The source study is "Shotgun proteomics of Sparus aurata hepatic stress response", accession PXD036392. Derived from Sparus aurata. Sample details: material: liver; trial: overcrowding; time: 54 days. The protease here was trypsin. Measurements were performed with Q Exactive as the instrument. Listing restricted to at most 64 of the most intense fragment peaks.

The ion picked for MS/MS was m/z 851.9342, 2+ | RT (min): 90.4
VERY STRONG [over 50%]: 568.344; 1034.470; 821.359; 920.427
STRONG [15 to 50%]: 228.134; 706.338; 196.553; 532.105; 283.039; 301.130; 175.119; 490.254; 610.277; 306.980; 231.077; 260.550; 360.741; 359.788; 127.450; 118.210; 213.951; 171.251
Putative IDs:
1. LNLNTLNVDSVSEER	strong
Calculated mass: 1701.8533 Da
Precursor error: +0.3 ppm
Explained intensity: 34%
Bond coverage: 6 of 14
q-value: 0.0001
Source protein: Leucine rich repeat containing 58 (LRRC58, A0A671W6A1)
Taxon: Sparus aurata
Neutral mass: 1701.854 Da
Explained peaks: y1 175.119, b2 228.134, y6 706.338, y7 821.359, y8 920.427, y9 1034.470